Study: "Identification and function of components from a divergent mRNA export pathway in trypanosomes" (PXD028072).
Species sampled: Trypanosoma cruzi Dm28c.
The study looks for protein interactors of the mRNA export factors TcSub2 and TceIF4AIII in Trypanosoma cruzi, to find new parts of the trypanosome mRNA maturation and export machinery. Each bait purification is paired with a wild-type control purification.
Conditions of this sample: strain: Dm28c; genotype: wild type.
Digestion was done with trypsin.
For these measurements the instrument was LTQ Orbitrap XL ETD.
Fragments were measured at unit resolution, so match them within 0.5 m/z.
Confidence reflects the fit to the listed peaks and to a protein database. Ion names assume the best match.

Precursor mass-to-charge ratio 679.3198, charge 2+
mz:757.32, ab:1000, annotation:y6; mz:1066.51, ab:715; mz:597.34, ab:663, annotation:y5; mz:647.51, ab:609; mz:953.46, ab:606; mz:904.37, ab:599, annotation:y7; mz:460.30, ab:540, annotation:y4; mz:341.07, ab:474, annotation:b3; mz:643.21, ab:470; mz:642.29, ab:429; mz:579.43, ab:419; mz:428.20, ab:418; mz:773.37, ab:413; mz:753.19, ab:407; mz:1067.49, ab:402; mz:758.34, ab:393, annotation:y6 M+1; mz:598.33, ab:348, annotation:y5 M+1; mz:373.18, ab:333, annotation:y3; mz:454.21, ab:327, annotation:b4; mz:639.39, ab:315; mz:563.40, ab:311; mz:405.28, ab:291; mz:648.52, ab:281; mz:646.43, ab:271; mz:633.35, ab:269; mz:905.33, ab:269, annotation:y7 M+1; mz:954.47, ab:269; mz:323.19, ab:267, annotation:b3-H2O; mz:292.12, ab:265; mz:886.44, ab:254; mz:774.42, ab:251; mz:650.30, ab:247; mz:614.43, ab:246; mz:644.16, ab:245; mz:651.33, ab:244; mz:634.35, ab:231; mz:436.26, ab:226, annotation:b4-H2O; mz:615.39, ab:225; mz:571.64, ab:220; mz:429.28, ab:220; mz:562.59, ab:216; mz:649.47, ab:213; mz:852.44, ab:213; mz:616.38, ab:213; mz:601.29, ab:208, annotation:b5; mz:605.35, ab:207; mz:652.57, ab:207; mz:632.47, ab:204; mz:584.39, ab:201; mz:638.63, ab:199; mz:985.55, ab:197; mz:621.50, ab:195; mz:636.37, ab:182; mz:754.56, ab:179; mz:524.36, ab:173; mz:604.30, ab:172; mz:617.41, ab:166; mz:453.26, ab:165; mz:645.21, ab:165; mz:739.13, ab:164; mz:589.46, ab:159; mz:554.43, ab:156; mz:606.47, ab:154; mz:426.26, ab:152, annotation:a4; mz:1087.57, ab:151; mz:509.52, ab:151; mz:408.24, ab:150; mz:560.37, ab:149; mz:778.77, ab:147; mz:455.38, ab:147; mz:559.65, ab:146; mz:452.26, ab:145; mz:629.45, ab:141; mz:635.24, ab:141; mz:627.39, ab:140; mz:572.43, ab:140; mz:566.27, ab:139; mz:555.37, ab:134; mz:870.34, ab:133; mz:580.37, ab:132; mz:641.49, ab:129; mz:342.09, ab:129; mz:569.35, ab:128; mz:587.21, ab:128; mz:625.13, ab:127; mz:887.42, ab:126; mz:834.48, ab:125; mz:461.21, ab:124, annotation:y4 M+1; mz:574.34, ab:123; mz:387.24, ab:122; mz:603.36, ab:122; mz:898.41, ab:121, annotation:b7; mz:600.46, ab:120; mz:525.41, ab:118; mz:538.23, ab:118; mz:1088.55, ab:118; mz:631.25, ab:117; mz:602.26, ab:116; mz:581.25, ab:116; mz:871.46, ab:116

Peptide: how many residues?
The peptide has 11 residues.

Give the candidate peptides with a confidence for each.
[-17.0265]-QQTLFC[+57.0215]HSPTR
Reliability: 99%